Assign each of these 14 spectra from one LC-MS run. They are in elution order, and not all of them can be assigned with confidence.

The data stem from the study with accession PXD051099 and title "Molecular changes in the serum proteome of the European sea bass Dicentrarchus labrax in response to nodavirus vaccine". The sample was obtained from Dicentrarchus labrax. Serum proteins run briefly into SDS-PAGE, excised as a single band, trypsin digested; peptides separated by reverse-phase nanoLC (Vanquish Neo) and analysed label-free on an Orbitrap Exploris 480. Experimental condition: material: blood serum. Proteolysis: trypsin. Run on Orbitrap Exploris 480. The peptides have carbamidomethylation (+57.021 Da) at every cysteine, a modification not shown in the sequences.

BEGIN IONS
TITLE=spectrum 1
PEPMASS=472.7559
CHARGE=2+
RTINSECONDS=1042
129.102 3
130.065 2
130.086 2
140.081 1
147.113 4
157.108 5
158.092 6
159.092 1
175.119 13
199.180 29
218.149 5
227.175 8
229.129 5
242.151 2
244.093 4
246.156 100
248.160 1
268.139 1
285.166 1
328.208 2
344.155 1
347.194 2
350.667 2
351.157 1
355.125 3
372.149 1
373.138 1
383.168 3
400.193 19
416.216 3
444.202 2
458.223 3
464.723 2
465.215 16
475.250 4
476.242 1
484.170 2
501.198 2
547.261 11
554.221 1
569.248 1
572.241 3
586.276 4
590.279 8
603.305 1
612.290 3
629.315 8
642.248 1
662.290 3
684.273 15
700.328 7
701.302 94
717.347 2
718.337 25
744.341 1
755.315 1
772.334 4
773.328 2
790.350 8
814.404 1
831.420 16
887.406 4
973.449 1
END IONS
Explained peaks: 147.11: y1+ +K, 218.15: y2+ +A, 347.19: y3+ +Q[Deamidated], 475.25: y4+ +Q, 590.28: y5+ +D, 718.34: y6+ +Q, 831.42: y7+ +L, 416.22: y7++, 227.18: b2+ +IL, 129.10: y1-H2O+, 130.09: y1-NH3+, 458.22: y4-NH3+, 700.33: y6-H2O+, 350.67: y6-H2O++, 351.16: y6-NH3++, 199.18: a2+, 242.15: int LQ, 244.09: int QD, 372.15: int QDQ, 373.14: int DQQ[Deamidated], 501.20: int QDQQ[Deamidated]
Putative peptide: ILQDQQ[Deamidated]AK (prob. 0.95)
Mods: deamidation on Q6
Formula: C40H69N11O15
Calculated monoisotopic mass: 943.4975 Da
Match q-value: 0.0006
Measured neutral mass: 943.497 Da
Order not shown by the fragments: none

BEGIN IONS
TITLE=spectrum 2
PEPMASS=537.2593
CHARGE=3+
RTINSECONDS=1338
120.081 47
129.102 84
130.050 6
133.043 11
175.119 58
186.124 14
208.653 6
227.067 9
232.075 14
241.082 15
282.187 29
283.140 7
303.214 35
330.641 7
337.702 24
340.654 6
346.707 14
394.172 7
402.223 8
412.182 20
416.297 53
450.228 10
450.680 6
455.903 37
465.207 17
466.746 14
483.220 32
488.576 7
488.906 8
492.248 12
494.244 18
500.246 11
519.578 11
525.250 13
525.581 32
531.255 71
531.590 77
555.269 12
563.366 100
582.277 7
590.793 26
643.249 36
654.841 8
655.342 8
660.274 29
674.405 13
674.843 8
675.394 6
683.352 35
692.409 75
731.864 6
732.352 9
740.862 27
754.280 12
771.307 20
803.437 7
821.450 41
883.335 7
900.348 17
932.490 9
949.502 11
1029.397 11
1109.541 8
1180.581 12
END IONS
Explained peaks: 175.12: y1+ +R, 303.21: y2+ +K, 416.30: y3+ +I, 208.65: y3++, 563.37: y4+ +F, 282.19: y4++, 692.41: y5+ +E, 346.71: y5++, 821.45: y6+ +E, 949.50: y7+ +Q, 1109.54: y8+ +C, 555.27: y8++, 1180.58: y9+ +A, 590.79: y9++, 654.84: y10++ +K, 683.35: y11++ +G, 455.90: y11+++, 740.86: y12++ +N[Deamidated], 494.24: y12+++, 674.41: y5-H2O+, 337.70: y5-H2O++, 803.44: y6-H2O+, 402.22: y6-H2O++, 932.49: y7-NH3+, 466.75: y7-NH3++, 582.28: y9-NH3++, 674.84: y11-NH3++, 731.86: y12-H2O++, 732.35: y12-NH3++, 227.07: b2-H2O+, 412.18: b4-H2O+, 483.22: b5-H2O+, 643.25: b6-H2O+, 771.31: b7-H2O+, 900.35: b8-H2O+, 450.68: b8-H2O++, 1029.40: b9-H2O+, 531.26: parent-H2O+++, 186.12: int GK, 232.08: int AC, 120.08: imm. F, 133.04: imm. C(cam), 531.59: parent-H2O+++ 13C, 655.34: y10++ 13C
Putative peptide: EN[Deamidated]GKACQEEFIKR (prob. 0.99)
Mods: deamidation on N2
Formula: C67H108N20O24S
Calculated monoisotopic mass: 1608.7566 Da
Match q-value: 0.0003
Measured neutral mass: 1608.756 Da
Order not shown by the fragments: none

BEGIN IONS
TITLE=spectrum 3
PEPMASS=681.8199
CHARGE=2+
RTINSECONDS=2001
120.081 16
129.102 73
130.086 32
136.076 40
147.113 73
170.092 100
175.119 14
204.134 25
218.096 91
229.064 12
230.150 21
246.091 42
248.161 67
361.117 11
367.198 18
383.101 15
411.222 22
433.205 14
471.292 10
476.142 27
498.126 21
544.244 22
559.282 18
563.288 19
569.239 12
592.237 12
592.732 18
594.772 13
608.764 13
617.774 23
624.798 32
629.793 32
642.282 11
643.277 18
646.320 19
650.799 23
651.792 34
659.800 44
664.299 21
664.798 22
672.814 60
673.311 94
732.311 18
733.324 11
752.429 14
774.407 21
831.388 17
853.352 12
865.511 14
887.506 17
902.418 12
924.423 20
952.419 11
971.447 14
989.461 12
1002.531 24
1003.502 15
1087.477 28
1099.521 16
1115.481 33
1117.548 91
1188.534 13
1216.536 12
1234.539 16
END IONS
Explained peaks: 147.11: y1+ +K, 248.16: y2+ +T, 411.22: y3+ +Y, 752.43: y6+ +KNV, 865.51: y7+ +I, 1002.53: y8+ +D[Cation:Na], 1117.55: y9+ +D, 559.28: y9++, 624.80: y10++ +M, 246.09: b2+ +NM, 361.12: b3+ +D, 498.13: b4+ +D[Cation:Na], 853.35: b7+ +IKN, 952.42: b8+ +V, 1115.48: b9+ +Y, 1216.54: b10+ +T, 608.76: b10++, 129.10: y1-H2O+, 130.09: y1-NH3+, 230.15: y2-H2O+, 229.06: b2-NH3+, 218.10: a2+, 924.42: a8+, 1188.53: a10+, 672.81: parent-H2O++, 673.31: parent-NH3++, 136.08: imm. Y
Putative peptide: NMDDIKNVYTK and a sodium ion in place of a proton (+21.982 Da), position not fixed by the fragments (prob. 0.90)
Measured neutral mass: 1361.625 Da

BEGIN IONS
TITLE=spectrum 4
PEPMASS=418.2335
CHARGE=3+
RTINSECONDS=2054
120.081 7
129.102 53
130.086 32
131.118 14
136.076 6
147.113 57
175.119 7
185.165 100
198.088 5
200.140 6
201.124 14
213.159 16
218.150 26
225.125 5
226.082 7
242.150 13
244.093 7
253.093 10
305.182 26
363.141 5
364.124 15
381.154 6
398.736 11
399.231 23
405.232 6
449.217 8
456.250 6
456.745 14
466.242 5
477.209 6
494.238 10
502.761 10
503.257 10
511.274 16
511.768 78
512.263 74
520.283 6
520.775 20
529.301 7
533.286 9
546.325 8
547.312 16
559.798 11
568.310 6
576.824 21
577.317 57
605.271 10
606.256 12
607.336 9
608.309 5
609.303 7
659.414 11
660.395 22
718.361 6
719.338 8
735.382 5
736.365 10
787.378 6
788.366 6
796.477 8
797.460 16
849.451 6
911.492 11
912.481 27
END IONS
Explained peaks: 147.11: y1+ +K, 218.15: y2+ +A, 305.18: y3+ +S, 547.31: y5+ +Q[Deamidated]L, 660.40: y6+ +L, 797.46: y7+ +H, 399.23: y7++, 912.48: y8+ +D, 456.75: y8++, 520.78: y9++ +Q, 577.32: y10++ +L, 213.16: b2+ +VL, 456.25: b4+ +QD, 129.10: y1-H2O+, 130.09: y1-NH3+, 200.14: y2-H2O+, 201.12: y2-NH3+, 529.30: y5-H2O+, 511.77: y9-H2O++, 512.26: y9-NH3++, 568.31: y10-H2O++, 466.24: b8-NH3++, 185.17: a2+, 242.15: int LQ, 244.09: int QD, 253.09: int DH, 381.15: int QDH, 494.24: int LQDH
Putative peptide: VLQDHLQ[Deamidated]LSAK (prob. 0.95)
Mods: deamidation on Q7
Formula: C55H93N15O18
Calculated monoisotopic mass: 1251.6823 Da
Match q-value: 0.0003
Measured neutral mass: 1251.679 Da
Order not shown by the fragments: Q7-L8

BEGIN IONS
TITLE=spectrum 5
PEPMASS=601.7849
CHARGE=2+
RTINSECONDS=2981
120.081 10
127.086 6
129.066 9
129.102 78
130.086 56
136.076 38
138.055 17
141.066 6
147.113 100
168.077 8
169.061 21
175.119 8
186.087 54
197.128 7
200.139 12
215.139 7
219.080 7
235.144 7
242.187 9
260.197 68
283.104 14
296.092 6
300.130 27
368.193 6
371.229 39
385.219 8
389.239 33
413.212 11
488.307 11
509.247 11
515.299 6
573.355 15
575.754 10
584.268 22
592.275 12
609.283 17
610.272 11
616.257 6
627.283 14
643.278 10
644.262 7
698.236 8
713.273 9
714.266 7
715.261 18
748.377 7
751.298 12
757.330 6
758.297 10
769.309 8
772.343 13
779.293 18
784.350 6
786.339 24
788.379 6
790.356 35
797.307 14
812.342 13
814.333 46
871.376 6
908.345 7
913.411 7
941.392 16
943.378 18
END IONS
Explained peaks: 147.11: y1+ +K, 260.20: y2+ +L, 389.24: y3+ +E, 488.31: y4+ +V, 790.36: y6+ +YD[Cation:Al], 509.25: y8++ +NI, 186.09: b2+ +GQ, 300.13: b3+ +N, 413.21: b4+ +I, 715.26: b6+ +YD[Cation:Al], 814.33: b7+ +V, 943.38: b8+ +E, 129.10: y1-H2O+, 130.09: y1-NH3+, 242.19: y2-H2O+, 371.23: y3-H2O+, 609.28: y5-H2O+, 610.27: y5-NH3+, 772.34: y6-H2O+, 168.08: b2-H2O+, 169.06: b2-NH3+, 283.10: b3-NH3+, 698.24: b6-NH3+, 797.31: b7-NH3+, 385.22: a4+, 786.34: a7+, 136.08: imm. Y
Putative peptide: GQNIYDVELK plus an aluminium ion in place of three protons (+23.958 Da), site not determined (prob. 0.90)
Measured neutral mass: 1201.555 Da

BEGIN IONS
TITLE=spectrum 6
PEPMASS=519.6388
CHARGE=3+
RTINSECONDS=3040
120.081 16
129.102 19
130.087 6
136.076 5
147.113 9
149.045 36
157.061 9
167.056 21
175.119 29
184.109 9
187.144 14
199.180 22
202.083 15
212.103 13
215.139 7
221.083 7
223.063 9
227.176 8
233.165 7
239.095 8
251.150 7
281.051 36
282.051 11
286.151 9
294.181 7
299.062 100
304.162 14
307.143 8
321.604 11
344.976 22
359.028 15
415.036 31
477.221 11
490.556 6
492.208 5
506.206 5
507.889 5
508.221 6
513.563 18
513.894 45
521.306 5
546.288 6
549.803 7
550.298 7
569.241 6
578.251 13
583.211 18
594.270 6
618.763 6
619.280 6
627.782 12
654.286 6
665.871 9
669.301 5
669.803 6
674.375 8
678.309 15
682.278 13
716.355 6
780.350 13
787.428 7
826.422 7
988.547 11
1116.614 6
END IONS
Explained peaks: 175.12: y1+ +R, 674.38: y5+, 988.55: y8+ +SQV, 1116.61: y9+ +Q, 665.87: y11++ +TL, 227.18: b2+ +II, 549.80: y9-H2O++, 550.30: y9-NH3++, 199.18: a2+
Putative peptide: IITLQSQVEQ[Deamidated]LKR (prob. 0.35)
Measured neutral mass: 1555.895 Da

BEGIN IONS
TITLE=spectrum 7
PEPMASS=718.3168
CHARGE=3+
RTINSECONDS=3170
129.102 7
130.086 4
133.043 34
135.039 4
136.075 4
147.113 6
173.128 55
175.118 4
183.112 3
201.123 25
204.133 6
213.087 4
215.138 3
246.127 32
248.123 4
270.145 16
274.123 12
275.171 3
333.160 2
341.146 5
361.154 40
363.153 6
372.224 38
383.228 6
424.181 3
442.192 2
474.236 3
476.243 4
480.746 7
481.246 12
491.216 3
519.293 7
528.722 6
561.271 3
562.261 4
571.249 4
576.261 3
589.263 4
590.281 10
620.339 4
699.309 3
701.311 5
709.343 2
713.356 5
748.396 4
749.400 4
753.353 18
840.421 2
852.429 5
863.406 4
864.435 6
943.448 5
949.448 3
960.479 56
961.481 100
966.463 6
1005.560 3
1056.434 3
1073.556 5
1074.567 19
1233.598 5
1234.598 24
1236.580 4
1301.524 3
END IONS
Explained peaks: 175.12: y1+ +R, 476.24: y4+ +TAE, 590.28: y5+ +N, 753.35: y6+ +Y, 852.43: y7+ +V, 966.46: y8+ +N, 699.31: b6+, 1056.43: b9+ +NQD, 528.72: b9++, 1301.52: b11+ +MN, 949.45: y8-NH3+, 341.15: b6-H2O++, 136.08: imm. Y
Putative peptide: VN[Deamidated]EHAFNQDMNVYNTAER (prob. 0.75)
Measured neutral mass: 2151.929 Da

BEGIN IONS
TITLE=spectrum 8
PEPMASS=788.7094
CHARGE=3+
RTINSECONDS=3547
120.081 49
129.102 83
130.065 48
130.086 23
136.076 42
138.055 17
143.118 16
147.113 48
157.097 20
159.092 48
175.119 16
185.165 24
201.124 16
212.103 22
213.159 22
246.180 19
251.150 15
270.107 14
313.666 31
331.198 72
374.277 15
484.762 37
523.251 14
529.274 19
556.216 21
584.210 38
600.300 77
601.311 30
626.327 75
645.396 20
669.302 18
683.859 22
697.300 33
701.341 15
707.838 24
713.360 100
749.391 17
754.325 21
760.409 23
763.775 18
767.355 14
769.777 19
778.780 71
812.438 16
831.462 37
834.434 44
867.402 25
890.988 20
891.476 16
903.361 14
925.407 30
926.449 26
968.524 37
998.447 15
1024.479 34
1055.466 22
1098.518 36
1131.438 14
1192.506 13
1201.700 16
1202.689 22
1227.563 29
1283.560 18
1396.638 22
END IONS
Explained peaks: 175.12: y1+ +R, 529.27: y4+ +PQE, 626.33: y5+ +P, 313.67: y5++, 713.36: y6+ +S, 1098.52: y10+, 1227.56: y11+ +E, 213.16: b2+ +IV, 925.41: b8+, 1024.48: b9+ +V, 185.17: a2+, 523.25: int PDPNV
Putative peptide: IVECPDPNVLEN[Deamidated]GNVSPPQER (prob. 0.80); alternatively IVECPDPNVLENGN[Deamidated]VSPPQER (prob. 0.15)
These differ only in where the modification sits.
Measured neutral mass: 2363.106 Da

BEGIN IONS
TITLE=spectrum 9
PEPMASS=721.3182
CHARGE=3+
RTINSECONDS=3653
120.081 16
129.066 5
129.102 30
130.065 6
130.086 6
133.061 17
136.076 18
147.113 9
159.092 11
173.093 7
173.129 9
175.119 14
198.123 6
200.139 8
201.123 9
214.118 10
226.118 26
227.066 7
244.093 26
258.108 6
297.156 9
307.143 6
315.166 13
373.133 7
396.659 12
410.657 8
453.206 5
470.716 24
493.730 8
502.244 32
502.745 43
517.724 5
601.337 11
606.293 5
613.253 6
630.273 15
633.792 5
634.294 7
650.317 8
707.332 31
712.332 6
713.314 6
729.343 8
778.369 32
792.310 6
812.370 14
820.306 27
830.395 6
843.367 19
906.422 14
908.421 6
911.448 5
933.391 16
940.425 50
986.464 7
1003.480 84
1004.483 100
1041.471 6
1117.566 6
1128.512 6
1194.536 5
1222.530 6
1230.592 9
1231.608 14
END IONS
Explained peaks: 147.11: y1+ +K, 307.14: y2+ +C, 843.37: y6+, 940.43: y7+ +P, 470.72: y7++, 1041.47: y8+ +T, 1128.51: y9+ +S, 820.31: b7+, 410.66: b7++, 933.39: b8+ +L, 517.72: b9++ +T, 1222.53: b11+ +ST, 129.10: y1-H2O+, 130.09: y1-NH3+, 792.31: a7+, 120.08: imm. F, 136.08: imm. Y
Putative peptide: CGR[Deamidated]GECVLTSTPPFYECK (prob. 0.25)
Measured neutral mass: 2160.933 Da

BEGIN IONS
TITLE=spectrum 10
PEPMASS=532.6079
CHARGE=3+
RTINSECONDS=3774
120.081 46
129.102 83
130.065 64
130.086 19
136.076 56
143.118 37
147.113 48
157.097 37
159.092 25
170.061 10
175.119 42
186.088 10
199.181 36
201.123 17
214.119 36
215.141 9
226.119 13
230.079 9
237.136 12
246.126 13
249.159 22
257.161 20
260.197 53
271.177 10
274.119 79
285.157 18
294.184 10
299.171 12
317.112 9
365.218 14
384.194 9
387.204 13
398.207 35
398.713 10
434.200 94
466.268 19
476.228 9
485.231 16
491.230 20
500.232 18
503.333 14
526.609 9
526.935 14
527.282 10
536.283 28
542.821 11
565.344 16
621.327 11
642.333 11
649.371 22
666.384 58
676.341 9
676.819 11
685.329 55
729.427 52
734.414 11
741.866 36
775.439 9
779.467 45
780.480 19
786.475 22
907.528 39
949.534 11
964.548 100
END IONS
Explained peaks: 175.12: y1+ +R, 503.33: y4+ +SLK, 729.43: y6+ +PE, 365.22: y6++, 685.33: y12++, 741.87: y13++ +L, 676.82: y12-NH3++, 199.18: a2+, 526.61: parent-H2O+++, 526.94: parent-NH3+++, 120.08: imm. F
Putative peptide: ILSGFVPDPESLKR with a calcium ion in place of two protons (+37.947 Da); the site is not settled (prob. 0.40)
Measured neutral mass: 1594.802 Da

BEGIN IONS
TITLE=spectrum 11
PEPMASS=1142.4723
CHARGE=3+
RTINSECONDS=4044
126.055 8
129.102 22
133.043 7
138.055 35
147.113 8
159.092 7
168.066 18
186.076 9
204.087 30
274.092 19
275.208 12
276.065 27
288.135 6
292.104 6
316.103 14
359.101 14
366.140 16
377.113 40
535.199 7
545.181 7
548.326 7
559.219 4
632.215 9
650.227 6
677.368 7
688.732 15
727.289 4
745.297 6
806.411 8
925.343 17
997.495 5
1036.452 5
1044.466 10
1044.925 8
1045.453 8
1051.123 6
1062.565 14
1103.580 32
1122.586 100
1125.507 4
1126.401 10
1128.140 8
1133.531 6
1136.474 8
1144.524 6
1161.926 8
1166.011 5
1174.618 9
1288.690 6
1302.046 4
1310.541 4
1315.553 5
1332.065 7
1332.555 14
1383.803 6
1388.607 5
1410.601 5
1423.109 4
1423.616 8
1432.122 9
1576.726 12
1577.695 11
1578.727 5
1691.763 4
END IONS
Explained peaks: 147.11: y1+ +K, 275.21: y2+ +K, 548.33: y4+ +CL, 677.37: y5+ +E, 806.41: y6+ +E, 1103.58: y9+ +PTV, 1174.62: y10+ +A, 1691.76: y14+, 1166.01: y21++, 1332.07: y24++ +NSM, 1388.61: y25++ +I, 1432.12: y26++ +S, 276.07: b2+ +CD, 377.11: b3+ +T, 650.23: b5+ +WS, 129.10: y1-H2O+, 1423.11: y26-H2O++, 1423.62: y26-NH3++, 359.10: b3-H2O+, 545.18: b4-H2O+, 632.22: b5-H2O+, 745.30: b6-H2O+, 133.04: a1+, 1136.47: parent-H2O+++, 159.09: imm. W
Putative peptide: CDTWSINSMGADGTTVDCQNAPTVEECLKK + a calcium ion in place of two protons (+37.947 Da) (site open) (prob. 0.90)
Measured neutral mass: 3424.395 Da

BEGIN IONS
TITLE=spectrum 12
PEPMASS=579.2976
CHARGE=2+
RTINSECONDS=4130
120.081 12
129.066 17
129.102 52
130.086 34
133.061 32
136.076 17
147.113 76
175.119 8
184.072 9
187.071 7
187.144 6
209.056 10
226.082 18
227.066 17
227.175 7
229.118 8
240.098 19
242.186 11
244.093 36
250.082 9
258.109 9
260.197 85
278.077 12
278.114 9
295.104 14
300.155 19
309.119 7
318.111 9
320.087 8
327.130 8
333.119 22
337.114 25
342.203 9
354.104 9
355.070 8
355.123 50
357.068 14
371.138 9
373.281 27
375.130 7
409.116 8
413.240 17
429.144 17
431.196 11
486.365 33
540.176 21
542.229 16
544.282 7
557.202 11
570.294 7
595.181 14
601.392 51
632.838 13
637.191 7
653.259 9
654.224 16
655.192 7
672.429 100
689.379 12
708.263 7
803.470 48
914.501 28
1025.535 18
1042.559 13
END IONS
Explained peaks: 147.11: y1+ +K, 260.20: y2+ +L, 373.28: y3+ +I, 486.37: y4+ +L, 601.39: y5+ +D, 672.43: y6+ +A, 803.47: y7+ +M, 914.50: y8+ +Q[Ammonia-loss], 1042.56: y9+ +Q, 244.09: b2+ +DQ, 355.12: b3+ +Q[Ammonia-loss], 557.20: b5+ +MA, 129.10: y1-H2O+, 130.09: y1-NH3+, 242.19: y2-H2O+, 1025.54: y9-NH3+, 226.08: b2-H2O+, 227.07: b2-NH3+, 337.11: b3-H2O+, 540.18: b5-NH3+, 654.22: b6-H2O+, 327.13: a3+, 570.29: parent-H2O++, 187.07: int AD, 227.18: int LI, 229.12: int DL, 240.10: int QQ[Ammonia-loss], 300.16: int ADL, 318.11: int MAD, 342.20: int DLI, 371.14: int QQ[Ammonia-loss]M, 413.24: int ADLI, 429.14: int Q[Ammonia-loss]MAD, 431.20: int MADL
Putative peptide: DQQ[Ammonia-loss]MADLILK (prob. 0.75)
Measured neutral mass: 1156.581 Da

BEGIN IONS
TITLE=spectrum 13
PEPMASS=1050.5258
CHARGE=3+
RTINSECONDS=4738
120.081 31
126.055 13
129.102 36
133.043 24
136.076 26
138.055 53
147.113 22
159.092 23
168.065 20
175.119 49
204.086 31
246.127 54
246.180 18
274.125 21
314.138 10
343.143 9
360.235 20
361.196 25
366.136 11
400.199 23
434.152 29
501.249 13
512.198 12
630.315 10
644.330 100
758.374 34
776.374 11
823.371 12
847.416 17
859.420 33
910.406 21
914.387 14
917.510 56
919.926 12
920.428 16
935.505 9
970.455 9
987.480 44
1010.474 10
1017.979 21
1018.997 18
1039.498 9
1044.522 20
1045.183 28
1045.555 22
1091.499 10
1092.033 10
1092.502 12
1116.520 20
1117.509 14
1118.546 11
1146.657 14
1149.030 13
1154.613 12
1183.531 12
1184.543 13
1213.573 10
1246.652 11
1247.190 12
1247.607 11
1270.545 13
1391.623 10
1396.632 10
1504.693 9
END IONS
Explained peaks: nothing assigned
Putative peptide: unidentified
Measured neutral mass: 3148.556 Da

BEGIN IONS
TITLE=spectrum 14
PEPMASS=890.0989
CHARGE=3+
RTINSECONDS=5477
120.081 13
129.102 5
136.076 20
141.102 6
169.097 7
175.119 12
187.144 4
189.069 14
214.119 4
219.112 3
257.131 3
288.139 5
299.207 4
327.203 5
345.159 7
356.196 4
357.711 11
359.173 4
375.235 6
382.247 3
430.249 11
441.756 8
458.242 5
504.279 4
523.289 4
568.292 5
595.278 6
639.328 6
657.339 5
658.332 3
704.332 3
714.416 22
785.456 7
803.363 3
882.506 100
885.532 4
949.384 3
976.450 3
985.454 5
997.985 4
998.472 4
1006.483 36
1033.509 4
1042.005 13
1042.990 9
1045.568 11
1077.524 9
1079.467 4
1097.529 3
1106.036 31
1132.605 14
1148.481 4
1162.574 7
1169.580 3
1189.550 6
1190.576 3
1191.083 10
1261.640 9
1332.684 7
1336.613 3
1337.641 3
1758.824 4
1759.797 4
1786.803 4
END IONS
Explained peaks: nothing assigned
Putative peptide: no reliable match
Measured neutral mass: 2667.275 Da